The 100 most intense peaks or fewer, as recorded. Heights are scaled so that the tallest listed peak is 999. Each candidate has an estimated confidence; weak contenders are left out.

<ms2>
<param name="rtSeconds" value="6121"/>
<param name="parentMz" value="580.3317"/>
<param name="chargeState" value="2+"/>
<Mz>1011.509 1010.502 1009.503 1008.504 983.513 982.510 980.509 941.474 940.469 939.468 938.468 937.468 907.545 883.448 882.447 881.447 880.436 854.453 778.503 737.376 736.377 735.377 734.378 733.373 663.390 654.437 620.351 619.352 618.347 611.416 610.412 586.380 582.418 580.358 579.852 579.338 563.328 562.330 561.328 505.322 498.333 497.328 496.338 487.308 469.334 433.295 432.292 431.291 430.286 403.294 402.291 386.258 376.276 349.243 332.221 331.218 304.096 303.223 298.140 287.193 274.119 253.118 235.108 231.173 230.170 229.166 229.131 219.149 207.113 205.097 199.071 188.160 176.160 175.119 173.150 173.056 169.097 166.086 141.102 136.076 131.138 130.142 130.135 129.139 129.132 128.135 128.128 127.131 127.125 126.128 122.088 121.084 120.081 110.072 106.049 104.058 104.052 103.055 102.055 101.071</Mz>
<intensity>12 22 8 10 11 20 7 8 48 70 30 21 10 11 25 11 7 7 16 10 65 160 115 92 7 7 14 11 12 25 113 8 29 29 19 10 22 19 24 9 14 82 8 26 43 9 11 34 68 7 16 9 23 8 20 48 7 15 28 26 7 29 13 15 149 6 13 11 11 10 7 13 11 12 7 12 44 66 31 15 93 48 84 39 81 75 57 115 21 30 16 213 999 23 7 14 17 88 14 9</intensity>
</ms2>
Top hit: (tmt)-GPILPAESF
Est. probability: 99%
Modified residues: a TMT 6/10/11-plex tag on the N-terminus; Elemental formula: C52[13C]4H87N10[15N]O15; Calculated monoisotopic mass: 1158.6488 Da; Intensity explained: 63%; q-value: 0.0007; Protein match: Procollagen C-endopeptidase enhancer (PCOLCE, A0A8C0YXT5); Taxon: Canis lupus; Precursor neutral mass: 1158.649 Da
Fragment matches: y1 at 166.086; y2 at 253.118; b1 at 287.193; b3 at 497.328; b4 at 610.412; b6 at 778.503; b7 at 907.545; y2-H2O at 235.108; a3 at 469.334; a4 at 582.418; int PA-CO at 141.102; int PA at 169.097; int PAE at 298.140; imm E at 102.055; imm F at 120.081; cleaved tag at 230.170; reporter ion at 126.128; reporter ion at 127.125; reporter ion at 127.131; reporter ion at 128.128; reporter ion at 128.135; reporter ion at 129.132; reporter ion at 129.139; reporter ion at 130.135; reporter ion at 130.142; reporter ion at 131.138; imm F isotope at 121.084; imm F 2nd isotope at 122.088; cleaved tag isotope at 231.173; b3 isotope at 498.333; b4 isotope at 611.416

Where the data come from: Derived from Canis lupus familiaris. Sample conditions: material: cerebrospinal fluid. The digest was prepared with trypsin. Run on Q Exactive Plus.